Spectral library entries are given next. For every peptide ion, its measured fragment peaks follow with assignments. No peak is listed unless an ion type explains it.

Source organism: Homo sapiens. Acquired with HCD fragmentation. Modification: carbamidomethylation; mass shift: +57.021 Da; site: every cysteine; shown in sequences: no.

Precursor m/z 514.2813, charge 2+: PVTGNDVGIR
(169.134 579) a2
(175.119 45) y1
(197.129 232) b2
(201.123 19) int(VT)
(298.176 55) b3
(345.225 44) y3
(444.293 172) y4
(505.276 85) precursor-H2O 2+
(559.319 32) y5
(673.365 34) y6
(730.383 212) y7
(813.429 11) y8-H2O
(814.412 29) y8-NH3
(831.431 1000) y8
(930.502 210) y9
Estimated confidence: 0.99

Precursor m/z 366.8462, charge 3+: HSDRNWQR
(110.072 934) Imm-H
(112.087 42) Imm-R-NH3
(158.093 46) y1-NH3
(159.092 56) Imm-W
(175.120 209) y1
(225.099 64) b2
(286.151 50) y2-NH3
(303.179 95) y2
(360.842 271) precursor-H2O 3+
(380.205 196) y5 2+
(437.718 110) y6 2+
(472.230 53) y3-NH3
(472.725 67) y7-NH3 2+
(481.235 1000) y7 2+
(489.259 97) y3
(603.301 93) y4
Estimated confidence: 0.99

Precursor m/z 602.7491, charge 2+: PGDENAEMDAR
(127.086 86) a2
(155.081 160) b2
(158.092 49) y1-NH3
(175.119 158) y1
(229.129 45) y2-NH3
(245.076 38) int(DE)
(246.156 1000) y2
(270.108 384) b3
(344.156 34) y3-NH3
(361.182 77) y3
(371.155 109) a4
(399.150 262) b4
(492.222 175) y4
(496.166 97) b5-NH3
(513.193 58) b5
(556.236 30) a6
(584.230 44) b6
(621.265 252) y5
(692.302 300) y6
(713.273 38) b7
(789.318 57) y7-NH3
(806.344 297) y7
(917.376 58) y8-H2O
(918.368 41) y8-NH3
(935.387 180) y8
(959.339 42) b9
(1050.413 202) y9
(1089.427 31) y10-H2O
(1090.413 55) y10-NH3
(1107.434 666) y10
Estimated confidence: 0.99

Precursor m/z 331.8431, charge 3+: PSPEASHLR
(110.072 224) Imm-H
(157.098 809) a2
(167.082 84) b2-H2O
(175.120 393) y1
(185.093 363) b2
(199.109 360) int(PE-CO)
(213.135 113) y3 2+
(227.103 318) int(PE)
(270.482 89) y7 3+
(288.204 256) y2
(296.127 68) int(SPE-H2O)
(298.142 97) int(PEA)
(314.136 124) int(SPE)
(347.685 117) y6-H2O 2+
(356.692 62) y6 2+
(385.174 75) int(SPEA)
(396.214 64) y7-H2O 2+
(405.218 848) y7 2+
(425.263 214) y3
(448.734 171) y8 2+
(512.296 336) y4
(583.333 1000) y5
(694.368 109) y6-H2O
(712.375 926) y6
Estimated confidence: 0.99

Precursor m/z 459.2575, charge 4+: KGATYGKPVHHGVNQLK
(110.071 414) Imm-H
(129.102 1000) y1-H2O
(130.086 137) y1-NH3
(136.075 197) Imm-Y
(147.113 193) y1
(186.124 265) b2
(334.187 96) int(PVH)
(376.880 190) y10 3+
(398.227 460) y7 2+
(455.000 401) precursor-NH3 4+
(455.252 215) precursor-NH3 4+ M+1
(466.757 295) y8 2+
(482.924 103) b14 3+
(502.300 95) y4
(520.286 234) b10 2+
(564.817 753) y10 2+
(569.308 220) y16 3+
(578.293 124) b6
(628.863 83) y11 2+
(657.373 228) y12 2+
(658.387 543) y6
(723.876 89) b14 2+
(724.377 95) b14 2+ M+1
(795.447 266) y7
Estimated confidence: 0.99